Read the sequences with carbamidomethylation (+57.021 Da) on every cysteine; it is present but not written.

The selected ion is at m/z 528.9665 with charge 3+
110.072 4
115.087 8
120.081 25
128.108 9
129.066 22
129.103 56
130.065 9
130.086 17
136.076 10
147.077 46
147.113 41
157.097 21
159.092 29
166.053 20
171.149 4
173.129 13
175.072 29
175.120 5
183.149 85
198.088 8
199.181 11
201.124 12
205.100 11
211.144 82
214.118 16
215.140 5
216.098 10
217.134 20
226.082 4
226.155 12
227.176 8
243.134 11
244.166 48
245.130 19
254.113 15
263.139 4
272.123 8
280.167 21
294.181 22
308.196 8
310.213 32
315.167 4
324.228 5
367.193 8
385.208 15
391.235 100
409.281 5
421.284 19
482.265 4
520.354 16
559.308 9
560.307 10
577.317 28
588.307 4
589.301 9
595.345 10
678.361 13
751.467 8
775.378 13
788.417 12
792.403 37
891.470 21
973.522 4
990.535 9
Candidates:
1. SSPLPLVVNTWPFK | 99%
Calculated mass: 1583.8712 Da
Source protein: N(4)-(beta-N-acetylglucosaminyl)-L-asparaginase (AGA, P20933)
Position in protein: 24-37
Observed mass: 1583.878 Da
Fragment annotation:
391.24	y3
183.15	internal PL-CO
211.14	internal PL
129.10	y1-H2O
147.08	a2
147.11	y1
792.40	y6
310.21	internal PLV
159.09	immonium W
175.07	b2
577.32	y4
120.08	immonium F
294.18	y2
891.47	y7
217.13	internal PF-CO
421.28	internal PLPL
245.13	internal PF
130.09	y1-NH3
214.12	internal VN
254.11	b3-H2O
385.21	b4
775.38	y6-NH3
678.36	y5
595.35	b6
216.10	internal NT
990.54	y8
198.09	internal NT-H2O
272.12	b3
308.20	internal PLP
367.19	b4-H2O
324.23	internal LPL
409.28	internal PLVV
973.52	y8-NH3
315.17	internal VNT
482.27	b5

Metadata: Derived from Homo sapiens. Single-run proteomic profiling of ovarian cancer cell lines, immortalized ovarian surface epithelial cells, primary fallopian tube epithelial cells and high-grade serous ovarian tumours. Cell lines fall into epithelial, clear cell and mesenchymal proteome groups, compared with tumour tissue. Recorded for this sample: material: cell line; strain: OVCAR3. MS/MS fragmentation: HCD.